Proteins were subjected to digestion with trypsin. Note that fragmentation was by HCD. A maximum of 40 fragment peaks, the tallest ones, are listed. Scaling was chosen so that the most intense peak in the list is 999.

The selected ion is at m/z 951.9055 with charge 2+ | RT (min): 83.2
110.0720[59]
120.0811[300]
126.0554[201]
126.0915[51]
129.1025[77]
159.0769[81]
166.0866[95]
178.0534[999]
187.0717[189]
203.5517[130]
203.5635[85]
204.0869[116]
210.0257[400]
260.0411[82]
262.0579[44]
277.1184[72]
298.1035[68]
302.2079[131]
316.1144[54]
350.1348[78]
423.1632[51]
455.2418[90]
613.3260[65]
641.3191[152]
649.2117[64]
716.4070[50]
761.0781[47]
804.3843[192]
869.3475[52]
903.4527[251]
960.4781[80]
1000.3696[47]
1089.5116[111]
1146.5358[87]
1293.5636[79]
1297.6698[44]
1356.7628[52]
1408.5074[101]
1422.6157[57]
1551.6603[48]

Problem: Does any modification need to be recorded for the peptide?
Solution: Yes, report oxidation on M11.

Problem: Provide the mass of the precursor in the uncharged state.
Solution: Taking the proton mass 1.00728 off the m/z and then multiplying by 2 gives 1901.796 Da.

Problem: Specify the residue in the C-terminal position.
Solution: F, that is, phenylalanine.

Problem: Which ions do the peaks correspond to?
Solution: 166.0866 [y(1) +F], 1000.3696 [y(9)], 455.2418 [b(4)], 641.3191 [b(5) +W], 804.3843 [b(6) +Y], 903.4527 [b(7) +V], 960.4781 [b(8) +G], 1089.5116 [b(9) +E], 1146.5358 [b(10) +G], 1293.5636 [b(11) +M[Oxidation]], 1422.6157 [b(12) +E], 1551.6603 [b(13) +E], 277.1184 [y(2)-18], 613.3260 [a(5)], 298.1035 [int. EEG-18], 316.1144 [int. EEG], 110.0720 [immonium H], 120.0811 [immonium F]

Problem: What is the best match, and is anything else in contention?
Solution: AFVHWYVGEGM[Oxidation]EEGEF - 99%

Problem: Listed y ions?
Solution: y1 and y9.

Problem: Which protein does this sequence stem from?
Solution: Tubulin alpha-1A chain (TUBA1A, Q71U36), residues 403 to 418 (shared; other genes: 6).